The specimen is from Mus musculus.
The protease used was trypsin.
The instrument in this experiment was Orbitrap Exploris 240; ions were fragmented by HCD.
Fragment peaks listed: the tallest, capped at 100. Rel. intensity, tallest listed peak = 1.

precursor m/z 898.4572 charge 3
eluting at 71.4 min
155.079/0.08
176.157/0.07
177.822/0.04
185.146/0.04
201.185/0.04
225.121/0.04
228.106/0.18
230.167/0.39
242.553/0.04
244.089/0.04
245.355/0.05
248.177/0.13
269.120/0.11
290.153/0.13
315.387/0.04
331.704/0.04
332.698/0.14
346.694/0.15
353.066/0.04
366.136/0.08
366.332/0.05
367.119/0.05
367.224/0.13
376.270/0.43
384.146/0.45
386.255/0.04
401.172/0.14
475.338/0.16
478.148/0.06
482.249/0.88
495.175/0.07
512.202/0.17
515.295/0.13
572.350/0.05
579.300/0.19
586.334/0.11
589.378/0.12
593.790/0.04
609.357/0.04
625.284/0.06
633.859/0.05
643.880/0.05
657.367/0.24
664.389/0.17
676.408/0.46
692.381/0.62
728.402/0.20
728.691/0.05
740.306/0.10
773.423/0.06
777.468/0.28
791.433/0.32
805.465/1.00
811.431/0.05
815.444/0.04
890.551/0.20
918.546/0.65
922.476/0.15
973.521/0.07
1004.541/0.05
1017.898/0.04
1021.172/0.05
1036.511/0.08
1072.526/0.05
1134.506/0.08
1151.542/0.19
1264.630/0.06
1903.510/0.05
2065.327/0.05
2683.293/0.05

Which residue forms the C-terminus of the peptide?
Lysine, K.

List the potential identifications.
[+229.1629]-HDPLLIPGNDQIDNMDSNVK[+229.1629] [confident]

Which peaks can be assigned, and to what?
155.079 (int PG), 230.167 (cleaved tag), 244.089 (int DQ), 269.120 (int PGN), 290.153 (b3 2+), 346.694 (b4 2+), 367.224 (b1), 376.270 (y1), 384.146 (int PGND), 475.338 (y2), 482.249 (b2), 512.202 (int PGNDQ), 572.350 (y3-NH3), 579.300 (b3), 589.378 (y3), 625.284 (int PGNDQI), 664.389 (a4), 676.408 (y4), 692.381 (b4), 773.423 (y5-H2O), 777.468 (a5), 791.433 (y5), 805.465 (b5), 890.551 (a6), 918.546 (b6), 922.476 (y6), 1036.511 (y7), 1134.506 (y8-NH3), 1151.542 (y8), 1264.630 (y9)

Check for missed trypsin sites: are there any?
None.